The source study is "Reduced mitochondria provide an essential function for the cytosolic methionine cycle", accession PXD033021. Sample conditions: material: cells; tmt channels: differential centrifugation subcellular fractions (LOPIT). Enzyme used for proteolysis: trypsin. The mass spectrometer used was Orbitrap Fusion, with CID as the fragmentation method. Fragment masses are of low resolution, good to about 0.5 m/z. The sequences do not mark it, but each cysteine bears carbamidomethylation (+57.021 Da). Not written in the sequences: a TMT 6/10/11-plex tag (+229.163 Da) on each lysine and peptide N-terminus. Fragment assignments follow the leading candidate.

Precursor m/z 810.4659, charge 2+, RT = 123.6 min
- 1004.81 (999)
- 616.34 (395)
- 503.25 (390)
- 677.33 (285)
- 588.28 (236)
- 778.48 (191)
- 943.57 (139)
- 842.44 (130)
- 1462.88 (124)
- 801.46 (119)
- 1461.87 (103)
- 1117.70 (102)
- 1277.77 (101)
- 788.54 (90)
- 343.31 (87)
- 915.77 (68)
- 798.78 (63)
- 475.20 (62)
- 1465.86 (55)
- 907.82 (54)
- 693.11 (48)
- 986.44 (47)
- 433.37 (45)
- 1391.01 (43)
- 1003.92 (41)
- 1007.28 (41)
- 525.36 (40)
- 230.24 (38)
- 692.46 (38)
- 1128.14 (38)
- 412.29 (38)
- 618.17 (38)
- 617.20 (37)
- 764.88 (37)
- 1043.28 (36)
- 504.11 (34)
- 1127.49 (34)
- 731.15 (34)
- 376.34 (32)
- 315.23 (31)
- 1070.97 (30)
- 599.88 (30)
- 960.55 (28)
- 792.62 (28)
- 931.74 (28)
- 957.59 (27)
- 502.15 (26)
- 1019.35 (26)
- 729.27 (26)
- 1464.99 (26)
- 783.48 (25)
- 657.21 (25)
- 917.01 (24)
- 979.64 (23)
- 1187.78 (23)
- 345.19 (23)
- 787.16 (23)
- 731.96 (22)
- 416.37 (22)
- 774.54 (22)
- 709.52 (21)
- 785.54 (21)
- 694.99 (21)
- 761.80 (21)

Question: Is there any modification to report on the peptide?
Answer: No.

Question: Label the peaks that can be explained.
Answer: 376.34 y1 +K; 433.37 y2 +G; 677.33 y4 +PF; 778.48 y5 +T; 1004.81 y7 +PE; 1117.70 y8 +I; 1277.77 y9 +C; 343.31 b1 +L; 503.25 b2 +C; 616.34 b3 +I; 842.44 b5 +PE; 943.57 b6 +T; 1187.78 b8 +PF; 416.37 y2-NH3; 315.23 a1; 475.20 a2; 588.28 a3; 801.46 precursor-H2O++; 504.11 b2 isotope; 617.20 b3 isotope

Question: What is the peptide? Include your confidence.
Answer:
1) LCIPETPFGK, confident